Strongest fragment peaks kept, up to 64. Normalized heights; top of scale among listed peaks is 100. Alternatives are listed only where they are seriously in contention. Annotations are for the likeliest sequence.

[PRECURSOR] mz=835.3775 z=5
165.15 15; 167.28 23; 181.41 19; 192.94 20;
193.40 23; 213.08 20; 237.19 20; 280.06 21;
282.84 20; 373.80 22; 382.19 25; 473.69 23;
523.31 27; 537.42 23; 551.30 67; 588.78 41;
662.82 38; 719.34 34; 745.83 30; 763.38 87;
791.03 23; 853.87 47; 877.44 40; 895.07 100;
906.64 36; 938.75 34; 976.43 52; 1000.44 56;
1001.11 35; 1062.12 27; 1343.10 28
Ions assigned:
* 877.44 = y7
* 719.34 = y13^2
* 895.07 = y25^3
* 976.43 = y27^3
* 1062.12 = y30^3
* 551.30 = b5
* 763.38 = b7
* 382.19 = b7^2
* 745.83 = b14^2
* 523.31 = a5
* 213.08 = PD internal
Candidates, best first:
  GRHSIPDPEDAADEPESGYRQGADGQGGPPDHPTEVFER 60%
Observed mass: 4171.851 Da

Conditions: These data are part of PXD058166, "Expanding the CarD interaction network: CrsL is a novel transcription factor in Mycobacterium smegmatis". The sample comes from Mycolicibacterium smegmatis. The sample: material: cells; genotype: CarD-FLAG; treatment: anhydrotetracycline induction; dose: 1 ng/mL anhydrotetracycline; time: stationary phase (24 h); medium: Middlebrook 7H9 with 0.2% glycerol and 0.05% Tween 80; extract: anti-FLAG immunoprecipitation eluate. Proteins were cut into peptides with trypsin. For these measurements the instrument was Orbitrap Fusion Lumos and fragmentation was done by HCD.